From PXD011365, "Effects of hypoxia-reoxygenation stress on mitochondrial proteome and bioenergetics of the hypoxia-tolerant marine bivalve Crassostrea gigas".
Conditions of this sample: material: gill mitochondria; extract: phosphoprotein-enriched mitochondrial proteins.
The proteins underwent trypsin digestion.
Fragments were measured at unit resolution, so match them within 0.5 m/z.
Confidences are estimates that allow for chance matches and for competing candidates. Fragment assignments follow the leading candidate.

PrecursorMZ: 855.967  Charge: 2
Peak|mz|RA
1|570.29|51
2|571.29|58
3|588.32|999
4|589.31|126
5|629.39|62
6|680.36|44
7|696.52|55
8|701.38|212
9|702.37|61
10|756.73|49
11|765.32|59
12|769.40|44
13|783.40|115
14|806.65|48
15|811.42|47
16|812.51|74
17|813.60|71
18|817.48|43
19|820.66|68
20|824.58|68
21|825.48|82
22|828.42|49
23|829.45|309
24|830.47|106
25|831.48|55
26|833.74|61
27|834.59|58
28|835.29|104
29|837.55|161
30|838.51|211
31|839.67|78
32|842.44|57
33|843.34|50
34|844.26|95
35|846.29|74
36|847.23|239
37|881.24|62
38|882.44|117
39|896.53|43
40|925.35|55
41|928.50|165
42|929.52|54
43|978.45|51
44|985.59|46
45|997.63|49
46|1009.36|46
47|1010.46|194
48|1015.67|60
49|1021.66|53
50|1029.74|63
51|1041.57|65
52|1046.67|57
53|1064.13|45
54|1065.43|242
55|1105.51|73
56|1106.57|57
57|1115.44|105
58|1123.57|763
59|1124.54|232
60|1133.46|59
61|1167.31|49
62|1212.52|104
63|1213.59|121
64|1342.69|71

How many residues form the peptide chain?
The peptide has 16 residues.

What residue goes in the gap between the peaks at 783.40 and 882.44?
The match is valine (V): gap 99.04, residue mass 99.07.

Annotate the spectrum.
588.32 is y(5) | 1123.57 is b(11) | 829.45 is y(7) | 847.23 is prec-H2O^2 | 1124.54 is b(11) M+1 | 701.38 is y(6) | 1010.46 is b(10) | 928.50 is y(8) | 589.31 is y(5) M+1 | 1213.59 is y(11) | 882.44 is b(9) | 783.40 is b(8) | 830.47 is y(7) M+1 | 1105.51 is b(11)-H2O | 1342.69 is y(12) | 1041.57 is y(9) | 702.37 is y(6) M+1 | 765.32 is b(8)-H2O | 571.29 is y(5)-NH3 | 929.52 is y(8) M+1 | 811.42 is y(7)-H2O

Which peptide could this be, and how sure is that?
#1 VVGLEGDIVQIPENTK	firm

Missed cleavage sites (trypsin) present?
No missed cleavages.

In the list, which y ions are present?
y5, y6, y7, y8, y9, y11 and y12.